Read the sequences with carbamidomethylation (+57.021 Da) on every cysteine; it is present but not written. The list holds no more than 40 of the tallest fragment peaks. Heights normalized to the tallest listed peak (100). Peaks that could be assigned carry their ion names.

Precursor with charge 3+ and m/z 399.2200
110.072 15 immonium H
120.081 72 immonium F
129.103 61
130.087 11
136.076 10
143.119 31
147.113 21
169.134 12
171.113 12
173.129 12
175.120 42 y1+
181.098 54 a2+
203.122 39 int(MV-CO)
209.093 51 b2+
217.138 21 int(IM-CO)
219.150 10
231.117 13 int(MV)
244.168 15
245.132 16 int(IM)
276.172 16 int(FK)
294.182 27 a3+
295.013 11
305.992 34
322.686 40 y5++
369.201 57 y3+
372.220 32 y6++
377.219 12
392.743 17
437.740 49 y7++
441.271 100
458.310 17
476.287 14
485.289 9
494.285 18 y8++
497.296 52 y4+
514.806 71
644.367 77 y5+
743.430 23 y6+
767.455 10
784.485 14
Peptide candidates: {"[Gln->pyro-Glu]-QPIMVFKGHR": "99%"}
Mods: cyclisation to pyroglutamate on the N-terminus
Chemical formula: C55H86N16O12S
Calculated monoisotopic mass: 1194.6332 Da
Error: +4.2 ppm
Matched intensity: 59%
Protein's organism: Homo sapiens
Precursor neutral mass: 1194.638 Da
Residues whose order the peaks leave open: Q1-P2, G8-H9

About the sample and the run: This one is from Homo sapiens. Protease: trypsin. The spectra were recorded with HCD fragmentation.